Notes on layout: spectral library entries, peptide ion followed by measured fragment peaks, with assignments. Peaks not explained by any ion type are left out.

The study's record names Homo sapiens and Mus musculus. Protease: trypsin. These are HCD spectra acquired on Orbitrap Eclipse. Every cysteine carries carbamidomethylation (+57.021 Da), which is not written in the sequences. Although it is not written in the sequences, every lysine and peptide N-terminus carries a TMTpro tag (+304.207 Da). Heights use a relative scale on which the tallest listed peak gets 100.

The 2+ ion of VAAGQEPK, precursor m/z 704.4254
Mz 186.087 Int 2 [int GQ]
Mz 257.124 Int 1 [int AGQ]
Mz 305.214 Int 29 [cleaved tag]
Mz 315.130 Int 1 [int GQE]
Mz 328.163 Int 2 [int AAGQ]
Mz 376.288 Int 30 [a1]
Mz 404.283 Int 49 [b1]
Mz 447.324 Int 2 [a2]
Mz 451.320 Int 15 [y1]
Mz 475.320 Int 31 [b2]
Mz 518.362 Int 4 [a3]
Mz 546.357 Int 20 [b3]
Mz 548.373 Int 100 [y2]
Mz 603.379 Int 14 [b4]
Mz 659.404 Int 10 [y3-H2O]
Mz 677.415 Int 9 [y3]
Mz 731.437 Int 25 [b5]
Mz 787.461 Int 1 [y4-H2O]
Mz 788.447 Int 4 [y4-NH3]
Mz 805.470 Int 2 [y4]
Mz 832.485 Int 10 [a6]
Mz 845.471 Int 1 [y5-NH3]
Mz 860.479 Int 39 [b6]
Mz 862.494 Int 14 [y5]
Mz 915.521 Int 2 [y6-H2O]
Mz 933.532 Int 10 [y6]
Mz 957.529 Int 1 [b7]
Mz 987.542 Int 1 [y7-NH3]
Mz 1004.569 Int 16 [y7]
Probability: 99%

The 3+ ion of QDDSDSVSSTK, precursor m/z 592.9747
Mz 157.060 Int 6 [int SS-H2O]
Mz 159.113 Int 12 [int SV-CO]
Mz 169.097 Int 8 [int SV-H2O]
Mz 175.071 Int 10 [int SS]
Mz 185.055 Int 10 [int DS-H2O]
Mz 187.107 Int 8 [int SV]
Mz 203.066 Int 14 [int DS]
Mz 231.061 Int 8 [int DD]
Mz 267.682 Int 8 [y2-H2O++]
Mz 272.087 Int 13 [int SDS-H2O]
Mz 276.687 Int 7 [y2++]
Mz 290.098 Int 4 [int SDS]
Mz 305.214 Int 28 [cleaved tag]
Mz 311.197 Int 4 [y3-H2O++]
Mz 405.278 Int 5 [a1]
Mz 433.273 Int 56 [b1]
Mz 451.320 Int 86 [y1]
Mz 531.273 Int 11 [b2-NH3]
Mz 534.357 Int 7 [y2-H2O]
Mz 548.300 Int 44 [b2]
Mz 552.367 Int 56 [y2]
Mz 639.399 Int 39 [y3]
Mz 663.326 Int 78 [b3]
Mz 708.421 Int 7 [y4-H2O]
Mz 726.431 Int 66 [y4]
Mz 732.348 Int 7 [b4-H2O]
Mz 750.358 Int 27 [b4]
Mz 847.372 Int 6 [b5-H2O]
Mz 865.384 Int 91 [b5]
Mz 924.421 Int 17 [a6]
Mz 934.406 Int 100 [b6-H2O]
Mz 952.417 Int 61 [b6]
Mz 1023.487 Int 23 [a7]
Mz 1033.473 Int 6 [b7-H2O]
Mz 1051.483 Int 4 [b7]
Probability: 99%